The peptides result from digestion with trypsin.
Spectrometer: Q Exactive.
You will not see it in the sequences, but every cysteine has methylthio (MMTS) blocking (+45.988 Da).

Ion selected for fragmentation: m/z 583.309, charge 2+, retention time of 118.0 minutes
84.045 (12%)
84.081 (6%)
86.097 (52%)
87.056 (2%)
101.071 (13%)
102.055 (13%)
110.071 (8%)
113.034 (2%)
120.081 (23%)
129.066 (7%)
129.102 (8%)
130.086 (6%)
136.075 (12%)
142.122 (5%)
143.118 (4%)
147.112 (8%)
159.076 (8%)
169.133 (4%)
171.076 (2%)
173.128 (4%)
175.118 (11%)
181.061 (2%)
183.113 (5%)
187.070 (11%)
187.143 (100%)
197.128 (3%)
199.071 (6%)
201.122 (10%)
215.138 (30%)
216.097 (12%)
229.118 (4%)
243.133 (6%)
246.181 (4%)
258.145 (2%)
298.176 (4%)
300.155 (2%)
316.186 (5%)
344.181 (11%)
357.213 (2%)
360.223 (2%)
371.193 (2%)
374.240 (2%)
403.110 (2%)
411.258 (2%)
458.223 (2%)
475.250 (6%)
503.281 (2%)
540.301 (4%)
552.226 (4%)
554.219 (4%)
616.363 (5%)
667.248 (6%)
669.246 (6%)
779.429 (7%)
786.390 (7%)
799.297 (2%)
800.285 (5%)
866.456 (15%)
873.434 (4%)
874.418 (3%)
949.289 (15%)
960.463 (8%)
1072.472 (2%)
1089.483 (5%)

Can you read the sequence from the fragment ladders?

The precursor has m/z 583.309 and charge 2+, which gives a neutral mass of 1164.603 Da.

The y series is read from the C-terminus and starts from water plus a proton (19.018):
y1 147.112: +128.094 = K
y2 246.181: +99.069 = V
y3 374.240: +128.059 = Q
y4 503.281: +129.041 = E
y5 616.363: +113.082 = L/I
y6 779.429: +163.066 = Y
y7 866.456: +87.027 = S
Gap from the last y ion to MH+: 299.15 = a gap consistent with L/I + W

b series, N-terminal residue first, counted from a proton (1.007):
b? 187.070: +186.063 = a gap consistent with W, or A + D, or E + G
b? 300.155: +113.085 = L/I

Together the steps give [186.063 Da]LSYLEQVK, with each open stretch written as its mass. Each L may be isoleucine.

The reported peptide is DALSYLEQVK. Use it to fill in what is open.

186.063 = DA (calculated 186.064)
Its calculated mass is 1164.603 Da, and the precursor gives 1164.603.

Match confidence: firm, 99%
Peak annotations:
  84.045 Imm-E-H2O
  84.081 Imm-K-NH3
  86.097 Imm-L/I
  101.071 Imm-Q
  102.055 Imm-E
  129.102 y1-H2O
  130.086 y1-NH3
  136.075 Imm-Y
  147.112 y1
  159.076 a2
  187.070 b2
  246.181 y2
  300.155 b3
  357.213 y3-NH3
  371.193 internal LEQ
  374.240 y3
  503.281 y4
  616.363 y5
  779.429 y6
  866.456 y7